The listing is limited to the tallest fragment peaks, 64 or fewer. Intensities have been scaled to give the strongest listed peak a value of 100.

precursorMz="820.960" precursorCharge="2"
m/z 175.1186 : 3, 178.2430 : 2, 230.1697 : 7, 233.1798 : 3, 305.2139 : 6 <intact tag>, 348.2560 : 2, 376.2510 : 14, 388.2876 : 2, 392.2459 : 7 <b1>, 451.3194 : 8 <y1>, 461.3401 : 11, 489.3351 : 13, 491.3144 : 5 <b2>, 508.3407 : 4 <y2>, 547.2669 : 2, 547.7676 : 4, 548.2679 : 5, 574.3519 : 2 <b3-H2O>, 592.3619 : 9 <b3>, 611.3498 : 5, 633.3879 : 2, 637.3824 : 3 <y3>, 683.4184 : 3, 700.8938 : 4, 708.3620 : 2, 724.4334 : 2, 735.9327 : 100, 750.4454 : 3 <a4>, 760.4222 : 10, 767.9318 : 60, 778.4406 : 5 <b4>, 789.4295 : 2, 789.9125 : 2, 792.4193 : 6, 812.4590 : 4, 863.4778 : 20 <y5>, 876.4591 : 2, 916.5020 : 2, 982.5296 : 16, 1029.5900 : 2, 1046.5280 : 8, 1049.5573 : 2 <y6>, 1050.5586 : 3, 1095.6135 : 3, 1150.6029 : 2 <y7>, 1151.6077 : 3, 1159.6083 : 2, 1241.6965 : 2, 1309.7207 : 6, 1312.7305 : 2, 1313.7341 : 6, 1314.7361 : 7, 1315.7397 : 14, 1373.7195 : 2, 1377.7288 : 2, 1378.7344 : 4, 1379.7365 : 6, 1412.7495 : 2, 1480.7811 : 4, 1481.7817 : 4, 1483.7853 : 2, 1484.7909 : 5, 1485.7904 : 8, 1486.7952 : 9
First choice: [TMTpro]-SVTWPEEGK[TMTpro]
Conf.: high
Mods: a TMTpro tag on the N-terminus and a TMTpro tag on K9; Explained intensity: 16%; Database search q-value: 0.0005; Protein: Serine/threonine-protein phosphatase 1 regulatory subunit 10 (PPP1R10, Q96QC0); Residues: 398-406; Stretches of unproven order: P5-E6

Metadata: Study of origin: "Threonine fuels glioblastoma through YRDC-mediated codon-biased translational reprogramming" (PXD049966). Organism: Homo sapiens. Experimental condition: strain: GSC456; material: glioblastoma stem cells; health: glioblastoma; fraction: 04. The sample was digested using trypsin. Instrument: Orbitrap Fusion Lumos; fragmentation: HCD.